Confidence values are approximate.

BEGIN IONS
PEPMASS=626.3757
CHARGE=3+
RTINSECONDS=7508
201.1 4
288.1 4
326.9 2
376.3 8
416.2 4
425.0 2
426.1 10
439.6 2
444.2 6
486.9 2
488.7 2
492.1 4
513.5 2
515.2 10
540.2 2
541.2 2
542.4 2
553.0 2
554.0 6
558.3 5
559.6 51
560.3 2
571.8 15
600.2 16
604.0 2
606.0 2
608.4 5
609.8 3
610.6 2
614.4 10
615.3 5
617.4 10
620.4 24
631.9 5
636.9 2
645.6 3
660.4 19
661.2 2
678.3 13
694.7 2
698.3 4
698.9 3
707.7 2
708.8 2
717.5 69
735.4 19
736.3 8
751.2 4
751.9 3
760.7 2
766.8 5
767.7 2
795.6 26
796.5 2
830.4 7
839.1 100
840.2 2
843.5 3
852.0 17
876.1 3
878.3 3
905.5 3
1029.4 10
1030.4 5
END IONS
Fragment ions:
376.3 y1 +K[+229.1629]
631.9 y9(2+)
660.4 y10(2+) +G
717.5 y11(2+) +N
795.6 y13(2+) +GV
839.1 y14(2+) +S
559.6 y14(3+)
201.1 b2 +TV
288.1 b3 +S
444.2 b5 +GV
558.3 b6 +N
426.1 b5-H2O
540.2 b6-H2O
541.2 b6-NH3
620.4 precursor-H2O(3+)
Hits:
1. TVSGVNGPLVILDHVK[+229.1629] [99%]
PTMs: a TMT 6/10/11-plex tag on K16 | Matched intensity: 58% | Bonds covered: 6 of 15 | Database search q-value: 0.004 | Protein's organism: Homo sapiens | Observed mass: 1876.105 Da | Stretches of unproven order: T1-V2, G4-V5, P8-V15

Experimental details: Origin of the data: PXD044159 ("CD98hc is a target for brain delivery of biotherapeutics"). Sample from Homo sapiens. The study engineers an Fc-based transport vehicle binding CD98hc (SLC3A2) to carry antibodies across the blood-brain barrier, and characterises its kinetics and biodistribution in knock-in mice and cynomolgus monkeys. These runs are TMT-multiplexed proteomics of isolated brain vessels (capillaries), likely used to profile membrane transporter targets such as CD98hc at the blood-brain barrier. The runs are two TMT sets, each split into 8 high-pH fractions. Digestion of the proteins employed trypsin. The spectra come from Orbitrap Fusion, and fragmentation was by CID. Fragment m/z values are accurate only to about 0.5.